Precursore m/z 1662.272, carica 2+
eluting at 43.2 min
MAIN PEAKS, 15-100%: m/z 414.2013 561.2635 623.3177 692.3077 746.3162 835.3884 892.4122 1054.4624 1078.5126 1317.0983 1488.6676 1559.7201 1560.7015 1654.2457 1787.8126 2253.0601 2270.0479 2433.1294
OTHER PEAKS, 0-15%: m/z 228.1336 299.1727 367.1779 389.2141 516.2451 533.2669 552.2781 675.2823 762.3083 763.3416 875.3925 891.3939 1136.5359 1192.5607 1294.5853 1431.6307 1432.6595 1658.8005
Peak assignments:
b2 228.1336
b3 299.1727
y3 389.2141
b4 414.2013
a5 533.2669
y4 552.2781
b5 561.2635
y5 623.3177
b6-NH3 675.2823
b6 692.3077
b7-NH3 746.3162
b7 763.3416
y7 835.3884
y8-NH3 875.3925
b8 891.3939
y8 892.4122
b9 1054.4624
y10 1078.5126
y12 1294.5853
y13 1431.6307
y14 1488.6676
y15 1559.7201
y16 1658.8005
y17 1787.8126
y22-NH3 2253.0601
y22 2270.0479
y23 2433.1294
Proposed sequence: NLADFMAQYPATNVEVAGHTDSVGPDAYNQK
Estimated confidence: near certain, 99%
Modifications: none | Bond coverage: 20 of 30 | Neutral mass: 3322.529 Da | Order not shown by the fragments: N1-L2, P10-V14, T20-D21, S22-V23, P25-D26, N29-K31

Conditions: Proteins were proteolysed with trypsin. Note that the instrument was Q Exactive.